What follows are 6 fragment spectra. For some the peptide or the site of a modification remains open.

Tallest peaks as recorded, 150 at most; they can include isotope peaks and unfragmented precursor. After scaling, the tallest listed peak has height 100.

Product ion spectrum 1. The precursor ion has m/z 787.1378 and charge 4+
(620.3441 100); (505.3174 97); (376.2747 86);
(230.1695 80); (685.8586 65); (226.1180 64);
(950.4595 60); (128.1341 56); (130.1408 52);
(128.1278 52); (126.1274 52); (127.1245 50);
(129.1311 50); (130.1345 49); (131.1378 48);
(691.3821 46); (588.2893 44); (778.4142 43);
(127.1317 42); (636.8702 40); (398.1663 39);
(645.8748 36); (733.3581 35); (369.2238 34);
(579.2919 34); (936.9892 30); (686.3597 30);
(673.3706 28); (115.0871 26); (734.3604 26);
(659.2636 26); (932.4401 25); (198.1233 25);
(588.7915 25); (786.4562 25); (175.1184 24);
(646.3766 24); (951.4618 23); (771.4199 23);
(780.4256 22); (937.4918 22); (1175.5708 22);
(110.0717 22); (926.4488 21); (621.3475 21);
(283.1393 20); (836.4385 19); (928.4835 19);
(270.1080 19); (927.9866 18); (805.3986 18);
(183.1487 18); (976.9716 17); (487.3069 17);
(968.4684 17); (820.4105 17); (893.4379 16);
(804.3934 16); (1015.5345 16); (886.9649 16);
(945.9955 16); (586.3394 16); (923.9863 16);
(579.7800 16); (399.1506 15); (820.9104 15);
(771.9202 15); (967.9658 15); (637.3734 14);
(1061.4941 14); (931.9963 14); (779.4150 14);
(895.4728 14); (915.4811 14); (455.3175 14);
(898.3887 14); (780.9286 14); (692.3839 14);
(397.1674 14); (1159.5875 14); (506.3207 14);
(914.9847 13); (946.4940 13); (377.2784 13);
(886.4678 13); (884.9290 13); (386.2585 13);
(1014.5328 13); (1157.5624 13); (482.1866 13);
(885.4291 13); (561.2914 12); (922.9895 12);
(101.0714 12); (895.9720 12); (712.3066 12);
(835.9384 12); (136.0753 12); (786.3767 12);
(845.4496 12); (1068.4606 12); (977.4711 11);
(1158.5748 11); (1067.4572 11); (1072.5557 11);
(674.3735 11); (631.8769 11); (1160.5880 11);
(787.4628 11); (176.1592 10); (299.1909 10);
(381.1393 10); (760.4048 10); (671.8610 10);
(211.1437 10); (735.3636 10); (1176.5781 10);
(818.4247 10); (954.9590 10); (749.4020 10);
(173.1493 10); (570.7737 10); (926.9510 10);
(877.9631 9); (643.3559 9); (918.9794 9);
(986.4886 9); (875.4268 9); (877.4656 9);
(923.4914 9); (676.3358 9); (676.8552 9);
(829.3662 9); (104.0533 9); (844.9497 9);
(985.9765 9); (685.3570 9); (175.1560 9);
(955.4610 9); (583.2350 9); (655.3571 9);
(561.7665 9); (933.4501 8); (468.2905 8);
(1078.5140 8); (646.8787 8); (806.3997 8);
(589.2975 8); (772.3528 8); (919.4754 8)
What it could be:
  [TMT6plex]-S[Phospho]FDLGSPK[TMT6plex]PGDETTPQGDSADEK[TMT6plex], probability 98%
Modifications: a TMT 6/10/11-plex tag on the N-terminus, phosphorylation on S1, a TMT 6/10/11-plex tag on K8 and a TMT 6/10/11-plex tag on K23
Matched intensity: 67%
Backbone bonds with an ion: 16 of 22
Peak annotations:
101.07 → imm. Q
126.13 → reporter ion
127.12 → reporter ion
127.13 → reporter ion
128.13 → reporter ion
128.13 → reporter ion
129.13 → reporter ion
130.13 → reporter ion
130.14 → reporter ion
131.14 → reporter ion
198.12 → internal PQ-CO
226.12 → internal PQ
230.17 → whole tag
270.11 → internal PGD
283.14 → internal PQG
376.27 → y1
377.28 → y1 13C
397.17 → b1
398.17 → internal PQGD
399.15 → internal PGDE
455.32 → internal PK[TMT6plex]
487.31 → y2-H2O
505.32 → y2
506.32 → y2 13C
561.29 → b3-H3PO4
579.78 → y9-NH3(2+)
588.29 → y9(2+)
588.79 → y9(2+) 13C
589.30 → y9(2+) 13C2
620.34 → y3
621.35 → y3 13C
636.87 → b8-H3PO4(2+)
637.37 → b8-H3PO4(2+) 13C
659.26 → b3
673.37 → y4-H2O
674.37 → y4-H2O 13C
676.86 → b8-H2O(2+)
685.86 → b8(2+)
686.36 → b8(2+) 13C
691.38 → y4
692.38 → y4 13C
760.40 → y5-H2O
771.42 → b11-H3PO4(2+)
771.92 → b11-H3PO4(2+) 13C
772.35 → b4
778.41 → y5
779.42 → y5 13C
818.42 → b6-H3PO4
820.41 → b11(2+)
820.91 → b11(2+) 13C
829.37 → b5
835.94 → b12-H3PO4(2+)
836.44 → b12-H3PO4(2+) 13C
875.43 → y6-H2O
884.93 → b12(2+)
885.43 → b12(2+) 13C
886.47 → b13-H3PO4(2+)
886.96 → b13-H3PO4(2+) 13C
893.44 → y6
898.39 → b6-H2O
926.45 → b13-H2O(2+)
926.95 → b13-H2O(2+) 13C
936.99 → b14-H3PO4(2+)
937.49 → b14-H3PO4(2+) 13C
950.46 → y7
951.46 → y7 13C
976.97 → b14-H2O(2+)
977.47 → b14-H2O(2+) 13C
985.98 → b14(2+)
1061.49 → y8-NH3
1078.51 → y8
1157.56 → y9-H2O
1158.57 → y9-H2O 13C
1159.59 → y9-H2O 13C2
1160.59 → y9-H2O 13C3
1175.57 → y9
1176.58 → y9 13C

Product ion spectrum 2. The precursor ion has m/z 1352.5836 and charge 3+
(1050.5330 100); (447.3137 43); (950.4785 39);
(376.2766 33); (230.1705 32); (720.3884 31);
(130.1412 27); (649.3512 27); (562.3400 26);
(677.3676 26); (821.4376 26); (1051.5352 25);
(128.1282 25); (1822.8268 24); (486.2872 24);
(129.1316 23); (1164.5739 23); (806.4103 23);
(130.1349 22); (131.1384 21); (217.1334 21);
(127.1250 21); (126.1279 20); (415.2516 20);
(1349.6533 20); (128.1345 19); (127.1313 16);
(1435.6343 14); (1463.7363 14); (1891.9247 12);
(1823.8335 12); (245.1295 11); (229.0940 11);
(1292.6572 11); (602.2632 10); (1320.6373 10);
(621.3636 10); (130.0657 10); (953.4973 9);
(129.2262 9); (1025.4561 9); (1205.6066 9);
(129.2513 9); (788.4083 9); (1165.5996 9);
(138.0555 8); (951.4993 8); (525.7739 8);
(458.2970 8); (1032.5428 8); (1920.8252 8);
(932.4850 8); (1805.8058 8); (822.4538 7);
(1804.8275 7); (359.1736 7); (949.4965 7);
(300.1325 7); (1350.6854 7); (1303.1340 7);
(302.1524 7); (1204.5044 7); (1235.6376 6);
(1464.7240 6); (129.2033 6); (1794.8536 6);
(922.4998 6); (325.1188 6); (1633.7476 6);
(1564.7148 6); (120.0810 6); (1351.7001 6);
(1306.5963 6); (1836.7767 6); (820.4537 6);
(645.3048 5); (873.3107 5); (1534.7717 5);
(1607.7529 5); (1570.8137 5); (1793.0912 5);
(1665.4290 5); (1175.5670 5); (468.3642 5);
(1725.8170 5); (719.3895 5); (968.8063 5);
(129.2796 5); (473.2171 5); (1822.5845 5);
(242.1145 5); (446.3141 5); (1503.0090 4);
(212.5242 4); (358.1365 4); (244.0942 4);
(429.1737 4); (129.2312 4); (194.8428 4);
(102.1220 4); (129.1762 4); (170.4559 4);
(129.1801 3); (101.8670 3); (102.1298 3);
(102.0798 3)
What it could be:
  [TMT6plex]-GQAYATEWS[Phospho]DDESGNPFGGNEANGGANPFEDDAK[TMT6plex], probability 85%
Modifications: a TMT 6/10/11-plex tag on the N-terminus, phosphorylation on S9 and a TMT 6/10/11-plex tag on K34
Matched intensity: 64%
Backbone bonds with an ion: 14 of 33
Peak annotations:
120.08 → imm. F
126.13 → reporter ion
127.13 → reporter ion
127.13 → reporter ion
128.13 → reporter ion
128.13 → reporter ion
129.13 → reporter ion
130.13 → reporter ion
130.14 → reporter ion
131.14 → reporter ion
217.13 → internal PF-CO
229.09 → internal GGN
230.17 → whole tag
244.09 → internal NE
245.13 → internal PF
300.13 → internal ANGG
302.15 → internal PFG
358.14 → internal GGNE
359.17 → internal NPF
376.28 → y1
415.25 → b2
429.17 → internal NEAN
447.31 → y2
458.30 → a3
473.22 → internal PFGGN
486.29 → b3
525.77 → y7(2+)
562.34 → y3
649.35 → b4
677.37 → y4
720.39 → b5
806.41 → y5
821.44 → b6
950.48 → b7
1050.53 → y7
1051.54 → y7 13C
1164.57 → y8
1349.65 → y11
1435.63 → b11-H3PO4

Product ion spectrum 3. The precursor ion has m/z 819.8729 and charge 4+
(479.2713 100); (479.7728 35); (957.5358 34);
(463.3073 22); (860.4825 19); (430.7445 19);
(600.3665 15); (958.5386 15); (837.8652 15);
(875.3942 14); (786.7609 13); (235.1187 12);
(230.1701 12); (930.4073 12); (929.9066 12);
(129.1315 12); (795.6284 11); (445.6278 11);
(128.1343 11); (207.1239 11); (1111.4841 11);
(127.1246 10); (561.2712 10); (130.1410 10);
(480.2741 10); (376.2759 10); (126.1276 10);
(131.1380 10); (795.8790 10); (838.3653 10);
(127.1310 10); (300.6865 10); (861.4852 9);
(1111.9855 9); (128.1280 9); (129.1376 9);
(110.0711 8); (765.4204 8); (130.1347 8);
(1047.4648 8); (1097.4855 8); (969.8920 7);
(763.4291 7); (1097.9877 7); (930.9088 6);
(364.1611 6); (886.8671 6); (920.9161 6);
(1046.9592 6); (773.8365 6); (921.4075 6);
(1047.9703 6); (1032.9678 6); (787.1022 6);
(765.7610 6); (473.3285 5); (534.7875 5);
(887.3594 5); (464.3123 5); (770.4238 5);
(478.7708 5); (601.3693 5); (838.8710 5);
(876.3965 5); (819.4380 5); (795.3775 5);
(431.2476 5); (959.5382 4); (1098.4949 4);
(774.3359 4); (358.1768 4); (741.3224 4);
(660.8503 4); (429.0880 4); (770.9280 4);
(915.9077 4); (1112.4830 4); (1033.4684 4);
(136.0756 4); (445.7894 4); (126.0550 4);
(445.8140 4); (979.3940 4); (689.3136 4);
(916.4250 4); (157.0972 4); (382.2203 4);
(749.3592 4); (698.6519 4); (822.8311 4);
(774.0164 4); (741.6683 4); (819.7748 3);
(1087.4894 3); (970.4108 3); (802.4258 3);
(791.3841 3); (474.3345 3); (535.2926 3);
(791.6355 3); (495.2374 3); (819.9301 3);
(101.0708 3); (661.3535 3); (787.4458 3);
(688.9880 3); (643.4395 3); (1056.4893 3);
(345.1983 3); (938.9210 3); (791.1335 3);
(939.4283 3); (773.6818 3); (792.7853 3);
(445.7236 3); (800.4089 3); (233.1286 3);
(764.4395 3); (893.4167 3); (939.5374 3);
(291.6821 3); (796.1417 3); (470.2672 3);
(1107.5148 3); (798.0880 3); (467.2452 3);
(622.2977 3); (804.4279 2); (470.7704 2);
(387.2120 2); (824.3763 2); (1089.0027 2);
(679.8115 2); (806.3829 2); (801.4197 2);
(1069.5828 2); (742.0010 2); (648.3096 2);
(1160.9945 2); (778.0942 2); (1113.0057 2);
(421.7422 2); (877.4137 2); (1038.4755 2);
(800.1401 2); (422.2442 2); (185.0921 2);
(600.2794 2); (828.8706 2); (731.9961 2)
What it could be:
  [TMT6plex]-DTDSTGS[Phospho]PDRDGMQPSPHEPPYHSK[TMT6plex], probability 98%
Modifications: a TMT 6/10/11-plex tag on the N-terminus, phosphorylation on S7 and a TMT 6/10/11-plex tag on K25
Matched intensity: 73%
Backbone bonds with an ion: 13 of 24
Peak annotations:
101.07 → imm. Q
110.07 → imm. H
126.13 → reporter ion
127.12 → reporter ion
127.13 → reporter ion
128.13 → reporter ion
128.13 → reporter ion
129.13 → reporter ion
129.14 → reporter ion
130.13 → reporter ion
130.14 → reporter ion
131.14 → reporter ion
136.08 → imm. Y
157.10 → internal PS-CO
185.09 → internal PS
207.12 → internal PH-CO
230.17 → whole tag
235.12 → internal PH
291.68 → y3-H2O(2+)
300.69 → y3(2+)
345.20 → b1
358.18 → internal PPY
364.16 → internal PHE
376.28 → y1
382.22 → y4(2+)
421.74 → y5-H2O(2+)
422.24 → y5-H2O(2+) 13C
430.74 → y5(2+)
431.25 → y5(2+) 13C
463.31 → y2
464.31 → y2 13C
470.27 → y6-H2O(2+)
470.77 → y6-H2O(2+) 13C
479.27 → y6(2+)
479.77 → y6(2+) 13C
480.27 → y6(2+) 13C2
495.24 → internal PPYH
534.79 → y7-H2O(2+)
535.29 → y7-H2O(2+) 13C
561.27 → b3
600.37 → y3
601.37 → y3 13C
622.30 → b10-H3PO4(2+)
648.31 → b4
660.85 → y9(2+)
661.35 → y9(2+) 13C
679.81 → b11-H3PO4(2+)
749.36 → b5
763.43 → y4
764.44 → y4 13C
773.84 → b13-H3PO4(2+)
774.34 → b13-H3PO4(2+) 13C
795.38 → precursor-H3PO4(4+)
795.63 → precursor-H3PO4(4+) 13C
795.88 → precursor-H3PO4(4+) 13C2
806.38 → b6
822.83 → b13(2+)
824.38 → y19(3+)
837.87 → b14-H3PO4(2+)
838.37 → b14-H3PO4(2+) 13C
838.87 → b14-H3PO4(2+) 13C2
860.48 → y5
861.49 → y5 13C
875.39 → b7-H3PO4
876.40 → b7-H3PO4 13C
929.91 → b16-H3PO4(2+)
930.41 → b16-H3PO4(2+) 13C
930.91 → b16-H3PO4(2+) 13C2
939.54 → y6-H2O
957.54 → y6
958.54 → y6 13C
959.54 → y6 13C2
969.89 → b16-H2O(2+)
1046.96 → b18-H3PO4(2+)
1047.46 → b18-H3PO4(2+) 13C
1047.97 → b18-H3PO4(2+) 13C2
1111.48 → b19-H3PO4(2+)
1111.99 → b19-H3PO4(2+) 13C
1112.48 → b19-H3PO4(2+) 13C2

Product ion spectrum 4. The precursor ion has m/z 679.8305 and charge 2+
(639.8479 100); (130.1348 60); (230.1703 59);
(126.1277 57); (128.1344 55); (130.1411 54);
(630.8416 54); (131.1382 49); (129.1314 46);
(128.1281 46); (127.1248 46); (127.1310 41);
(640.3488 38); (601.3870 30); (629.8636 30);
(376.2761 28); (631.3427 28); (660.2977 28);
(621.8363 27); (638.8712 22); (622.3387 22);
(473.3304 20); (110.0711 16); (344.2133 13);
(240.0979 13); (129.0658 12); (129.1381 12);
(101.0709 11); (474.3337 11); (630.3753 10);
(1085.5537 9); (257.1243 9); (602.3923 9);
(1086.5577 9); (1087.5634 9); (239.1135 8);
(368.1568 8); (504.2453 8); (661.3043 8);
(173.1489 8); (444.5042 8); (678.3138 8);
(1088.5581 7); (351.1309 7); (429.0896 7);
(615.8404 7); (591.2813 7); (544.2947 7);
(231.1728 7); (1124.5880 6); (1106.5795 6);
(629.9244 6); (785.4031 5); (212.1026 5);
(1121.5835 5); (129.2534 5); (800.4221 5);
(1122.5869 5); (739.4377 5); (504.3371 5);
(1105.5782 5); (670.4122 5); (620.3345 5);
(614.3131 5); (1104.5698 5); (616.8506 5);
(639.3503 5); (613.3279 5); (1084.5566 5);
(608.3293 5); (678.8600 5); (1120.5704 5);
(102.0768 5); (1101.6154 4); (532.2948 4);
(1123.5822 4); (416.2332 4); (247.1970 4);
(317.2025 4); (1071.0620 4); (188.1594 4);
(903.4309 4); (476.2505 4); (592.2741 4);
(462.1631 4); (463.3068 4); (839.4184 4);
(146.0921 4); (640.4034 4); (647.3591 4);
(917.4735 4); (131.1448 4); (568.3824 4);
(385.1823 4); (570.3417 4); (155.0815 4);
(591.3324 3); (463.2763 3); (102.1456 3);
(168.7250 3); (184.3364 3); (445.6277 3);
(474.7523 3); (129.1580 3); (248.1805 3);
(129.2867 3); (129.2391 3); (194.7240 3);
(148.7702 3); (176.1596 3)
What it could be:
  [TMT6plex]-NC[Carbamidomethyl]SS[Phospho]PQK[TMT6plex], probability 99%
Modifications: a TMT 6/10/11-plex tag on the N-terminus, carbamidomethylation on C2, phosphorylation on S4 and a TMT 6/10/11-plex tag on K7
Matched intensity: 54%
Backbone bonds with an ion: 6 of 6
Peak annotations:
101.07 → imm. Q
126.13 → reporter ion
127.12 → reporter ion
127.13 → reporter ion
128.13 → reporter ion
128.13 → reporter ion
129.13 → reporter ion
129.14 → reporter ion
130.13 → reporter ion
130.14 → reporter ion
131.14 → reporter ion
131.14 → reporter ion
230.17 → whole tag
231.17 → whole tag 13C
344.21 → b1
376.28 → y1
476.25 → a2
504.25 → b2
504.34 → y2
591.28 → b3
601.39 → y3
602.39 → y3 13C
630.84 → precursor-H3PO4(2+)
631.34 → precursor-H3PO4(2+) 13C
660.30 → b4-H3PO4
661.30 → b4-H3PO4 13C
670.41 → y4-H3PO4
917.47 → y6-H3PO4

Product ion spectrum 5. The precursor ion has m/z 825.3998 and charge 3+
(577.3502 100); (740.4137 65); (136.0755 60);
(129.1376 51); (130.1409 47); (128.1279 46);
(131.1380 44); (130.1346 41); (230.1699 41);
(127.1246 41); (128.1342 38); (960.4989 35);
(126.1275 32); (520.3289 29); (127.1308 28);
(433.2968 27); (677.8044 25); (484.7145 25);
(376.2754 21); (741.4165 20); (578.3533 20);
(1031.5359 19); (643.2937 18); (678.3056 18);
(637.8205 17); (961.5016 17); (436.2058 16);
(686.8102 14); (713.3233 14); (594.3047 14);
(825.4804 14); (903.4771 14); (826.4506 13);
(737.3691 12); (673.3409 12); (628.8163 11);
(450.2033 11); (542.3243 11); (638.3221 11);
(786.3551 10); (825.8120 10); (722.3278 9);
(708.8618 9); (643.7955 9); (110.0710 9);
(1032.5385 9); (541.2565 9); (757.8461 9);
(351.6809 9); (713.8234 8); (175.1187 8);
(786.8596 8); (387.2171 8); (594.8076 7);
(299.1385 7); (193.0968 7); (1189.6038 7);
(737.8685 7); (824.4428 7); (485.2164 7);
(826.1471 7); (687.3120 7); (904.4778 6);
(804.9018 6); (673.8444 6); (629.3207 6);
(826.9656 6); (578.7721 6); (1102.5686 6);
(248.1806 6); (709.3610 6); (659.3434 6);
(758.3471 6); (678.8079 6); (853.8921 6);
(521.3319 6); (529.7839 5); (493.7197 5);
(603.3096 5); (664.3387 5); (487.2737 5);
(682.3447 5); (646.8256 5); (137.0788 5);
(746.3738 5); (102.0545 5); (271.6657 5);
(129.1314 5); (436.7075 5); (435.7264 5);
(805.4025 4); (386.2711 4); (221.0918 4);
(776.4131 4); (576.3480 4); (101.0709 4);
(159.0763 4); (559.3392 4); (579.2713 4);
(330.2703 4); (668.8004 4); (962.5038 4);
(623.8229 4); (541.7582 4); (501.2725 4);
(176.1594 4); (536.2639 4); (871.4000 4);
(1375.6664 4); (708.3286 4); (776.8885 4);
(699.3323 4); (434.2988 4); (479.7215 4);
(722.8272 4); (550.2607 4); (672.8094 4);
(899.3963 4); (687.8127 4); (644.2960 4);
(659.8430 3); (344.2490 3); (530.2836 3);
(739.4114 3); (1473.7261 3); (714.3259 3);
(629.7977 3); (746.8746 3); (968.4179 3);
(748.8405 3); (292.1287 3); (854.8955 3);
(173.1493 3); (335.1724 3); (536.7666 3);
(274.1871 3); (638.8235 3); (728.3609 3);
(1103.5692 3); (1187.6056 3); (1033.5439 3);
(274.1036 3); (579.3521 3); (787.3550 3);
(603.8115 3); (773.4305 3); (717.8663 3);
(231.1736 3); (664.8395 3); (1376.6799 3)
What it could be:
  [TMT6plex]-RSS[Phospho]C[Carbamidomethyl]VSLGESAAGYYGSGK[TMT6plex], probability 60%
  [TMT6plex]-RS[Phospho]SC[Carbamidomethyl]VSLGESAAGYYGSGK[TMT6plex], probability 40%
Peak annotations (top candidate):
102.05 → imm. E
126.13 → reporter ion
127.12 → reporter ion
127.13 → reporter ion
128.13 → reporter ion
128.13 → reporter ion
129.13 → reporter ion
129.14 → reporter ion
130.13 → reporter ion
130.14 → reporter ion
131.14 → reporter ion
136.08 → imm. Y
137.08 → imm. Y 13C
159.08 → internal SA
193.10 → internal GY-CO
221.09 → internal GY
230.17 → whole tag
231.17 → whole tag 13C
271.67 → b3-H3PO4(2+)
274.10 → internal GES
292.13 → internal AGY
351.68 → b4-H3PO4(2+)
376.28 → y1
386.27 → b1
433.30 → y2
434.30 → y2 13C
450.20 → b5(2+)
484.71 → b6-H2O(2+)
485.22 → b6-H2O(2+) 13C
493.72 → b6(2+)
501.27 → b7-H3PO4(2+)
520.33 → y3
521.33 → y3 13C
529.78 → b8-H3PO4(2+)
530.28 → b8-H3PO4(2+) 13C
541.26 → b7-H2O(2+)
541.76 → b7-H2O(2+) 13C
542.32 → b3-H3PO4
550.26 → b7(2+)
559.34 → y4-H2O
577.35 → y4
578.35 → y4 13C
578.77 → b8(2+)
579.27 → b8(2+) 13C
579.35 → y4 13C2
594.30 → b9-H3PO4(2+)
594.81 → b9-H3PO4(2+) 13C
637.82 → b10-H3PO4(2+)
638.32 → b10-H3PO4(2+) 13C
638.82 → b10-H3PO4(2+) 13C2
643.29 → b9(2+)
643.80 → b9(2+) 13C
644.30 → b9(2+) 13C2
673.34 → b11-H3PO4(2+)
673.84 → b11-H3PO4(2+) 13C
677.80 → b10-H2O(2+)
678.31 → b10-H2O(2+) 13C
678.81 → b10-H2O(2+) 13C2
686.81 → b10(2+)
687.31 → b10(2+) 13C
687.81 → b10(2+) 13C2
708.86 → b12-H3PO4(2+)
709.36 → b12-H3PO4(2+) 13C
713.32 → b11-H2O(2+)
713.82 → b11-H2O(2+) 13C
714.33 → b11-H2O(2+) 13C2
722.33 → b11(2+)
722.83 → b11(2+) 13C
737.37 → b13-H3PO4(2+)
737.87 → b13-H3PO4(2+) 13C
740.41 → y5
741.42 → y5 13C
748.84 → b12-H2O(2+)
757.85 → b12(2+)
758.35 → b12(2+) 13C
786.36 → b13(2+)
786.86 → b13(2+) 13C
787.36 → b13(2+) 13C2
871.40 → a5
899.40 → b5
903.48 → y6
904.48 → y6 13C
960.50 → y7
961.50 → y7 13C
962.50 → y7 13C2
968.42 → b6-H2O
1031.54 → y8
1032.54 → y8 13C
1033.54 → y8 13C2
1102.57 → y9
1103.57 → y9 13C
1187.61 → b9-H3PO4
1189.60 → y10
1375.67 → y12
1376.68 → y12 13C
1473.73 → b13-H3PO4

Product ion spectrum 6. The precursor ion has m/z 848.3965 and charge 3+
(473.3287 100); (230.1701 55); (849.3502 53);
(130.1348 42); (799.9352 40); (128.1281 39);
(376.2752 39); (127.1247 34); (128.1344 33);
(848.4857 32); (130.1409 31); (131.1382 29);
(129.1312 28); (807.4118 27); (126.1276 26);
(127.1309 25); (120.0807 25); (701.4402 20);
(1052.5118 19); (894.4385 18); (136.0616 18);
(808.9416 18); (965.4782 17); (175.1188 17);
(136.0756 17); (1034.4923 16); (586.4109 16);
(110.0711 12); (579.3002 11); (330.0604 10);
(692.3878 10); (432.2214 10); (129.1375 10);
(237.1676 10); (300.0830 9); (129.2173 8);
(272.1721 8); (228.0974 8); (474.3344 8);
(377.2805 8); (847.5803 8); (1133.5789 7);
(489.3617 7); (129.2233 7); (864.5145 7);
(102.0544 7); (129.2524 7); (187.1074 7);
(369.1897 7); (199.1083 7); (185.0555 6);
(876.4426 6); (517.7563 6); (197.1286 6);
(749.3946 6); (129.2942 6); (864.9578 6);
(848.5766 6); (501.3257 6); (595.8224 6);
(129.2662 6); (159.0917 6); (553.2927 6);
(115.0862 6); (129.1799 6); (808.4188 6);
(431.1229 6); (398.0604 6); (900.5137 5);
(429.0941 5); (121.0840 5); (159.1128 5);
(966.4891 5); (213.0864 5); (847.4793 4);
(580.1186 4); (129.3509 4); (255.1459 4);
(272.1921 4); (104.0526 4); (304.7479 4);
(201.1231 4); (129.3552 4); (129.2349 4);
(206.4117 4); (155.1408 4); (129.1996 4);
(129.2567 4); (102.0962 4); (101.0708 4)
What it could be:
  [TMT6plex]-FSDLDSASVDS[Phospho]DMYDLPK[TMT6plex], probability 75%
  [TMT6plex]-FSDLDSAS[Phospho]VDSDMYDLPK[TMT6plex], probability 15%
  [TMT6plex]-FSDLDSASVDSDMY[Phospho]DLPK[TMT6plex], probability 5%
Peak annotations (top candidate):
104.05 → imm. M
120.08 → imm. F
121.08 → imm. F 13C
126.13 → reporter ion
127.12 → reporter ion
127.13 → reporter ion
128.13 → reporter ion
128.13 → reporter ion
129.13 → reporter ion
129.14 → reporter ion
130.13 → reporter ion
130.14 → reporter ion
131.14 → reporter ion
136.08 → imm. Y
159.11 → internal SV-CO
187.11 → internal SV
230.17 → whole tag
237.17 → y2(2+)
376.28 → y1
377.28 → y1 13C
398.06 → internal DS[Phospho]D
473.33 → y2
474.33 → y2 13C
579.30 → b3
586.41 → y3
692.39 → b4
701.44 → y4
807.41 → b5
808.42 → b5 13C
864.51 → y5
876.44 → b6-H2O
894.44 → b6
965.48 → b7
966.49 → b7 13C
1034.49 → b8-H2O
1052.51 → b8
1133.58 → b9-H2O

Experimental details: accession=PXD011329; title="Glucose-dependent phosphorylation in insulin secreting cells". Source organism: Rattus norvegicus. enzyme=trypsin. Mass spectrometer used: LTQ Orbitrap Elite.